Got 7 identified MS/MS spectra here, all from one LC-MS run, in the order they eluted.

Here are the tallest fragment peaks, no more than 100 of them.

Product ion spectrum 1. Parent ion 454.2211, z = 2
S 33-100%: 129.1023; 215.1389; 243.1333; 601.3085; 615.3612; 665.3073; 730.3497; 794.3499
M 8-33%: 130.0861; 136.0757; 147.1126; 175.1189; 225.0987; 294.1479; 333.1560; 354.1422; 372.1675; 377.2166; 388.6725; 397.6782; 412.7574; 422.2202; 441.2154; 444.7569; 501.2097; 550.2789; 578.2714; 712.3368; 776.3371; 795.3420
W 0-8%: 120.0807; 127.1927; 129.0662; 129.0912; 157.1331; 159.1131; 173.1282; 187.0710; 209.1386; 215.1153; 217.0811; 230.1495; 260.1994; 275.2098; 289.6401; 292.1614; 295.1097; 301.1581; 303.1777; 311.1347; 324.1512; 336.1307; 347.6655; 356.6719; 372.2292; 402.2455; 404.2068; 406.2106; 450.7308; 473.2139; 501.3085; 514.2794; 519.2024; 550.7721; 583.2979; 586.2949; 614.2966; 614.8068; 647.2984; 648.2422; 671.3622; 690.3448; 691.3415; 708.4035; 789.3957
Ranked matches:
  IESHFM[Oxidation]K - 99%
Share of listed intensity explained: 76%
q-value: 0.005
Protein match: glutamyl aminopeptidase (ENPEP, A0A2B4RY61)
Location: 552-558
Marked peaks: imm(F) 120.0807, y1-18 129.1023, y1-17 130.0861, y1 147.1126, a2 215.1389, int ES 217.0811, int SH 225.0987, y2-64 230.1495, b2 243.1333, y4(2+) 289.6401, y2 294.1479, int FM[Oxidation] 295.1097, y5-64(2+) 301.1581, y5-18(2+) 324.1512, y5(2+) 333.1560, int ESH-18 336.1307, int ESH 354.1422, int SHF 372.1675, y3-64 377.2166, y6-18(2+) 388.6725, y6(2+) 397.6782, p-64(2+) 422.2202, y3 441.2154, int ESHF 501.2097, y4-64 514.2794, int SHFM[Oxidation] 519.2024, y4 578.2714, a5 586.2949, y5-64 601.3085, b5 614.2966, y5-18 647.2984, y5 665.3073, y6-64 730.3497, y6-18 776.3371, y6 794.3499

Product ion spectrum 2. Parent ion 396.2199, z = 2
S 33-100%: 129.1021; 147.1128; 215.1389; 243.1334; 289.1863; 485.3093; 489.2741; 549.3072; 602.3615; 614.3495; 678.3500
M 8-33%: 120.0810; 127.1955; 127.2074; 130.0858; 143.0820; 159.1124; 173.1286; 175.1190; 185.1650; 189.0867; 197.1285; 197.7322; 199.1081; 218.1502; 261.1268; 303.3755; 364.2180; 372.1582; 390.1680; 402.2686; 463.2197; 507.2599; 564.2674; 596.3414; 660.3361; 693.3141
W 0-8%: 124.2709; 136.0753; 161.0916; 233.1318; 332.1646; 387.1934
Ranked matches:
  LEM[Oxidation]LAAK - 99%
Share of listed intensity explained: 68%
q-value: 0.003
Protein match: Spectrin beta chain, non-erythrocytic 1 (SPTBN1, A0A2B4S1N6)
Location: 408-414
Marked peaks: y1-18 129.1021, y1-17 130.0858, int AA 143.0820, y1 147.1128, a2 215.1389, y2 218.1502, int M[Oxidation]L-28 233.1318, b2 243.1334, int M[Oxidation]L 261.1268, y3 289.1863, int M[Oxidation]LA 332.1646, p-64(2+) 364.2180, b3-18 372.1582, b3 390.1680, y4 402.2686, y5-64 485.3093, y5 549.3072, y6-64 614.3495, y6-18 660.3361, y6 678.3500

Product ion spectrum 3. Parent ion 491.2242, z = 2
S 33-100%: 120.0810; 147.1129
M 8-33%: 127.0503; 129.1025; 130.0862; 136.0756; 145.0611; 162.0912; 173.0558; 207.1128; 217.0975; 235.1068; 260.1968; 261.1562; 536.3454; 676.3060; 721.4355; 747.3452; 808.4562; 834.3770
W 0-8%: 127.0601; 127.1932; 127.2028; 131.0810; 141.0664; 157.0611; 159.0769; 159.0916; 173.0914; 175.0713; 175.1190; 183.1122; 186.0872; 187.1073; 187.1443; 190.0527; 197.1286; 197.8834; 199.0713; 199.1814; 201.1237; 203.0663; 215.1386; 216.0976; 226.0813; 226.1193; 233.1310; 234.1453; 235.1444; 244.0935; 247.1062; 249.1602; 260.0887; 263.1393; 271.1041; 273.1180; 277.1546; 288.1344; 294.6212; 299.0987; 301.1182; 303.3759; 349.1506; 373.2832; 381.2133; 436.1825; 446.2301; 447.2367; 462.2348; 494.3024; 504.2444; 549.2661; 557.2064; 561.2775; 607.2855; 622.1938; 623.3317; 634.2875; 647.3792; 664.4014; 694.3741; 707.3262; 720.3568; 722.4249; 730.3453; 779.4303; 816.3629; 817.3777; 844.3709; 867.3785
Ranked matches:
  FSADNWNK - 99%
Share of listed intensity explained: 50%
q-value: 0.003
Protein match: serine--tRNA ligase (Sars, A0A2B4S2B5)
Location: 48-55
Marked peaks: imm(F) 120.0810, y1-18 129.1025, y1-17 130.0862, int SA-28 131.0810, int SA-18 141.0664, y1 147.1129, int SA 159.0769, imm(W) 159.0916, a2 207.1128, b2-18 217.0975, b2 235.1068, y2 261.1562, b3-18 288.1344, y3 447.2367, y4 561.2775, y5 676.3060, y6 747.3452, y7-18 816.3629, y7 834.3770

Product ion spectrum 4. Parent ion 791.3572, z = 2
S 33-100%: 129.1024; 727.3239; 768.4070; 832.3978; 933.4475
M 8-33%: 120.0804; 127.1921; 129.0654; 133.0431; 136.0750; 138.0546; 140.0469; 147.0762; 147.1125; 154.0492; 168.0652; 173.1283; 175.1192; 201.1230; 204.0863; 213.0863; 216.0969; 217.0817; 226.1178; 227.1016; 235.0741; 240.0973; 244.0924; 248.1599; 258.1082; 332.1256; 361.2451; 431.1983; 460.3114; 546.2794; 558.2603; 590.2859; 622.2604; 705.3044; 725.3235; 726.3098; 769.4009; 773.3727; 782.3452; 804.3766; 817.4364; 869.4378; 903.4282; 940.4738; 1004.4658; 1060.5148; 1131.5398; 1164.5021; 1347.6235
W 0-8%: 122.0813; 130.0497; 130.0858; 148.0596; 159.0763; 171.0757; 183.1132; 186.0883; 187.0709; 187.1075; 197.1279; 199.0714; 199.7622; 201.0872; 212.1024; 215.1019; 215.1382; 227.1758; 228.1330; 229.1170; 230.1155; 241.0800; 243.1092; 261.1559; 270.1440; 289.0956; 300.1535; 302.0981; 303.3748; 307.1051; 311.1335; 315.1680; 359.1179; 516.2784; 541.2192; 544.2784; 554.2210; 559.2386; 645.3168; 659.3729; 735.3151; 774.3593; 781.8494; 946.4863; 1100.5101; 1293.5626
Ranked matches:
  SM[Oxidation]SEANESALGDLNK - 90%
Share of listed intensity explained: 16%
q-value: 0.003
Protein match: Nucleoprotein TPR (Tpr, A0A2B4SAK8)
Location: 1036-1050
Marked peaks: y1-18 129.1024, y1-17 130.0858, y1 147.1125, b2-64 171.0757, b2 235.0741, b3-64 258.1082, y2 261.1559, y5 546.2794, y6 659.3729, p-18(2+) 782.3452, y8 817.4364, y9 946.4863, y10 1060.5148, y13 1347.6235

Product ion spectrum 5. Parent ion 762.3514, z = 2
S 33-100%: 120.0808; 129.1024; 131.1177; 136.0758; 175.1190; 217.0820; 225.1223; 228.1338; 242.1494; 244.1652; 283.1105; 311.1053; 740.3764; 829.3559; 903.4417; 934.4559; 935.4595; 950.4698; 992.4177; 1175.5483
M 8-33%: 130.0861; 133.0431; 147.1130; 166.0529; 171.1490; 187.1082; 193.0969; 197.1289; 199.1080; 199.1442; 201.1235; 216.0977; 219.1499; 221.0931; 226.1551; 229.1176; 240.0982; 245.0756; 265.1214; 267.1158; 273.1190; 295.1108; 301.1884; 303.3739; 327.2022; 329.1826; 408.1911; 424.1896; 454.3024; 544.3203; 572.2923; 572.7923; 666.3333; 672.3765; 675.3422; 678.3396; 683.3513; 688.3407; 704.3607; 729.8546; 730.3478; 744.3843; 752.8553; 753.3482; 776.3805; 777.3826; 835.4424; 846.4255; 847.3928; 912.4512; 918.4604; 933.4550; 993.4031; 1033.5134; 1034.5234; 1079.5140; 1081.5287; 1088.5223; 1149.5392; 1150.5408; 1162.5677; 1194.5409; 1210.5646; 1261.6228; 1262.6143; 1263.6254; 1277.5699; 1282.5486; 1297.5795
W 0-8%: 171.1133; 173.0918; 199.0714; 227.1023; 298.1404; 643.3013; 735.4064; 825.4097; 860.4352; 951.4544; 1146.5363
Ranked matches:
  TDLDEDYQQQLR - 90%
Share of listed intensity explained: 12%
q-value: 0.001
Protein match: A-kinase anchor protein 9 (Akap9, A0A2B4SAQ0)
Location: 1793-1804
Marked peaks: imm(Y) 136.0758, y1 175.1190, b2-18 199.0714, b2 217.0820, y4 544.3203, y5 672.3765, p-18(2+) 753.3482, y6 835.4424, y7 950.4698, y8 1079.5140, y9 1194.5409

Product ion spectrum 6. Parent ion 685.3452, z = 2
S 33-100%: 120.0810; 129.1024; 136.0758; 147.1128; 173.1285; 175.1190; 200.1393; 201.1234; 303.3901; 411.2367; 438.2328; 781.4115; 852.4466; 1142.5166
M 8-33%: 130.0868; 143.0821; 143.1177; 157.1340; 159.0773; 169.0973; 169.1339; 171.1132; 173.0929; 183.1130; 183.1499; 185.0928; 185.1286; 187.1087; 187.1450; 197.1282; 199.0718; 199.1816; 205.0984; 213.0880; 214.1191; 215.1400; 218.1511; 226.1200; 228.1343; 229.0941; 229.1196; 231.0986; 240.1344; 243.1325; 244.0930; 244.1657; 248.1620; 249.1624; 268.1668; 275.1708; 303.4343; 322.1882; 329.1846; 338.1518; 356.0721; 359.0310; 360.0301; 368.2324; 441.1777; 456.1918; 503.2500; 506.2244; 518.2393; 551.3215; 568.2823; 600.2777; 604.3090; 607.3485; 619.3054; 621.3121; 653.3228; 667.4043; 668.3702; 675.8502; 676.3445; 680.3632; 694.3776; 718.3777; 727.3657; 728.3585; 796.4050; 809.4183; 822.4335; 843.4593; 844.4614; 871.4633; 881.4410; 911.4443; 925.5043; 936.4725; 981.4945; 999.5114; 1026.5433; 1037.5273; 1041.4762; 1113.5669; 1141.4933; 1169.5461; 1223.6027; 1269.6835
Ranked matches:
  AANNFATEIYGAK - 99%
Share of listed intensity explained: 34%
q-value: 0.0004
Protein match: D-arabinono-1,4-lactone oxidase (ALO1, A0A2B4ST37)
Location: 543-555
Marked peaks: imm(F) 120.0810, y1-18 129.1024, y1-17 130.0868, imm(Y) 136.0758, b2 143.0821, y1 147.1128, y2-18 200.1393, y2-17 201.1234, y2 218.1511, y3 275.1708, y4 438.2328, b5 518.2393, y5 551.3215, p-18(2+) 676.3445, y6 680.3632, y7 781.4115, y8 852.4466, y9-18 981.4945, y9 999.5114, y10 1113.5669

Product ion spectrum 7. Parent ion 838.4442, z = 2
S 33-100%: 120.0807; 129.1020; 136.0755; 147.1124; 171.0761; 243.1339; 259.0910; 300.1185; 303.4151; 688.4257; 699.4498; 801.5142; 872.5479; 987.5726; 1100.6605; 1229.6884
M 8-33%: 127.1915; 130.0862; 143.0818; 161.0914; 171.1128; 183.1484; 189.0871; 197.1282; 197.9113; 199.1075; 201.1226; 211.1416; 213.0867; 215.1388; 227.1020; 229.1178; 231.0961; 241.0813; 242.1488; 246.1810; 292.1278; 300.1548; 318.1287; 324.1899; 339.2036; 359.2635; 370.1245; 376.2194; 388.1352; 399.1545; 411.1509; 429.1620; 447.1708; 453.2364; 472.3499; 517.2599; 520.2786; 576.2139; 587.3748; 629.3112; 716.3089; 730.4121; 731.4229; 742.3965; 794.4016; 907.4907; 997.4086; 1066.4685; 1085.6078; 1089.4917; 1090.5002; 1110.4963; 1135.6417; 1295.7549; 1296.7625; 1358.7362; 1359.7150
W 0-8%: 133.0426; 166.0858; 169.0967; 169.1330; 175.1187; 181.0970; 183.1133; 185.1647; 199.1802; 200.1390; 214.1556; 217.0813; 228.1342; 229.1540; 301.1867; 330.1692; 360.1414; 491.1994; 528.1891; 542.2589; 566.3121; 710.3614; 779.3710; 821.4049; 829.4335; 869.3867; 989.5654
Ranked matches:
  STEEELDALTDLLVK - 90%
Share of listed intensity explained: 45%
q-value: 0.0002
Protein match: Lipoma-preferred partner-like (LPP, A0A2B4SAU6)
Location: 53-67
Marked peaks: y1-18 129.1020, y1-17 130.0862, y1 147.1124, a2 161.0914, b2-18 171.0761, b2 189.0871, y2-17 229.1540, y2 246.1810, b3-18 300.1185, int LDA 300.1548, b3 318.1287, y3 359.2635, int TEE 360.1414, int EEE-18 370.1245, int EEE 388.1352, b4-18 429.1620, b4 447.1708, y4 472.3499, b5 576.2139, y5 587.3748, y6 688.4257, y7 801.5142, p-18(2+) 829.4335, y8 872.5479, y9 987.5726, b10 1089.4917, b10+i 1090.5002, y10 1100.6605, y11 1229.6884, y12 1358.7362

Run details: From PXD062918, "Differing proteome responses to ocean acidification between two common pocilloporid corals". The sample material stems from Stylophora pistillata. Sample details: material: whole body tissue; treatment: seawater pCO2 ~480 ppm (control); time: 62 days; medium: seawater at 28 C; method: Q Exactive HF, label-free. Cleaved with trypsin. The spectra were recorded with HCD fragmentation.